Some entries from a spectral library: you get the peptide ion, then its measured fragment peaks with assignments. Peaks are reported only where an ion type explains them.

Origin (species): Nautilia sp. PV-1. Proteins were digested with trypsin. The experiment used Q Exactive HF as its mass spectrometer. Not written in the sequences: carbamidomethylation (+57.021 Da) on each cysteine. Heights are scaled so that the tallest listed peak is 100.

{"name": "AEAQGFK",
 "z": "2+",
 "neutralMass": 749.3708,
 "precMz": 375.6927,
 "m_z": [550.297, 173.092, 351.202, 201.087, 147.112, 679.339, 102.055, 129.102, 462.234, 257.124, 200.103, 294.180, 130.086, 479.261, 661.328, 183.076, 461.250, 120.081, 333.155, 101.071, 404.192, 533.271, 272.123],
 "h": [100, 89, 43, 42, 35, 29, 24, 22, 17, 15, 14, 13, 12, 11, 10, 7, 6, 6, 4, 2, 2, 2, 1],
 "ion": ["y5", "a2", "y3", "b2", "y1", "y6", "imm(E)", "y1-18", "y4-17", "AQG internal", "AQ internal", "y2", "y1-17", "y4", "y6-18", "b2-18", "y4-18", "imm(F)", "QGF internal", "imm(Q)", "AQGF internal", "y5-17", "b3"]}
Certainty: almost certain